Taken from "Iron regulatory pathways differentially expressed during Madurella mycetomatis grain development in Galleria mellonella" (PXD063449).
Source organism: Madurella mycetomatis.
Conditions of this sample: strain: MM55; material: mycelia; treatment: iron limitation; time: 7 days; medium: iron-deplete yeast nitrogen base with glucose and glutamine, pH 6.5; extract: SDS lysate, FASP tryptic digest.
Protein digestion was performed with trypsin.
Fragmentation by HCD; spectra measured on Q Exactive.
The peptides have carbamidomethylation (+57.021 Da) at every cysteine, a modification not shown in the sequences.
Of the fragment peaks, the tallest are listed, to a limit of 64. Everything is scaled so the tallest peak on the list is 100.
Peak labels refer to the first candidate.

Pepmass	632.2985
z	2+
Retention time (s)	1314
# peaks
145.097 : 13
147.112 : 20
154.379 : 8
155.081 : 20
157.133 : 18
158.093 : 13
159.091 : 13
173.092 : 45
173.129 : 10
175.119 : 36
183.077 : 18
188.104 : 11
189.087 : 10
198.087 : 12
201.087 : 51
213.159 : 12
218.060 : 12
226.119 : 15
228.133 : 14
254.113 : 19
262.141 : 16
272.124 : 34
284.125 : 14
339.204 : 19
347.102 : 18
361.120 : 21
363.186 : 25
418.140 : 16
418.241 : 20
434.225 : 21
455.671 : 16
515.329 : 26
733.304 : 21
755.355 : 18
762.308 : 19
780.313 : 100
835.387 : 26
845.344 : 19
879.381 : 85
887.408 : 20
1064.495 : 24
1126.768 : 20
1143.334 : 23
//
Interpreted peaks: y1 (147.112); a2 (173.092); b2-18 (183.077); b2 (201.087); internal-IV (213.159); internal-GC (218.060); b3-18 (254.113); y2 (262.141); b3 (272.124); internal-GCE (347.102); internal-CEA (361.120); y3 (363.186); internal-GCEA (418.140); y4 (434.225); y7-18 (762.308); y7 (780.313); y8 (879.381)
Match: EAAIVGCEATDK
Confidence in the match: almost certain, 99%
Formula: C51H86N14O21S; Theoretical neutral mass: 1262.5813 Da; Precursor error: +0.9 ppm; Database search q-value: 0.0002; Protein match: 2,3-bisphosphoglycerate-independent phosphoglycerate mutase (MMYC01_206046, A0A175VZ47); Location: 416-427; Taxon: Madurella mycetomatis; Measured neutral mass: 1262.582 Da; Residues whose order the peaks leave open: E1-A2, G6-E8